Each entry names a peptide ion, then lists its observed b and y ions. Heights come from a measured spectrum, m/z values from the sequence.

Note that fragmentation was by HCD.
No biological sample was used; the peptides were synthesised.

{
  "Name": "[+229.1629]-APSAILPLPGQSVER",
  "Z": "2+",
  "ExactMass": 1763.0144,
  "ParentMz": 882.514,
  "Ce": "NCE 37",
  "mzs": [175.119,301.207,304.162,398.260,403.230,485.292,490.262,556.329,669.413,675.342,772.395,782.497,879.550,885.479,982.532,992.634,1095.616,1208.700,1279.737,1463.822],
  "intensities": [0.190,1.000,0.020,0.030,0.020,0.070,0.030,0.250,0.260,0.010,0.130,0.220,0.020,0.020,0.320,0.070,0.100,0.030,0.010,0.050],
  "label": ["y1+","b1+","y2+","b2+","y3+","b3+","y4+","b4+","b5+","y6+","y7+","b6+","b7+","y8+","y9+","b8+","y10+","y11+","y12+","y14+"]
}

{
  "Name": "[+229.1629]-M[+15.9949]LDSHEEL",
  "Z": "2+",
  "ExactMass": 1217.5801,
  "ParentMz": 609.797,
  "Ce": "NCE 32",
  "mzs": [132.102,261.145,377.206,390.187,415.207,479.729,490.290,527.246,544.250,605.317,614.278,692.349,829.408,958.450],
  "intensities": [0.100,0.020,0.020,0.040,0.690,1.000,0.020,0.070,0.950,0.320,0.090,0.270,0.130,0.030],
  "label": ["y1+","y2+","b1+","y3+","b5++","b6++","b2+","y4+","b7++","b3+","y5+","b4+","b5+","b6+"]
}

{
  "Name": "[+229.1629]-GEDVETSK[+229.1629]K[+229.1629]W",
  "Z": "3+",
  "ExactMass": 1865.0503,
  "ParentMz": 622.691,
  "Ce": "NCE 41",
  "mzs": [205.097,287.192,416.234,460.310,503.826,531.261,554.350,562.355,618.871,630.330,652.859,668.405,725.919,759.372,790.440,831.487,860.420,919.613,947.452,1006.645,1107.693,1236.735],
  "intensities": [0.010,0.110,0.210,0.030,0.060,1.000,0.150,0.230,0.070,0.190,0.070,0.190,0.050,0.250,0.020,0.010,0.080,0.020,0.060,0.030,0.040,0.040],
  "label": ["y1+","b1+","b2+","y3++","y4++","b3+","y5++","y2+","y6++","b4+","b8++","y7++","y8++","b5+","y9++","b9++","b6+","y3+","b7+","y4+","y5+","y6+"]
}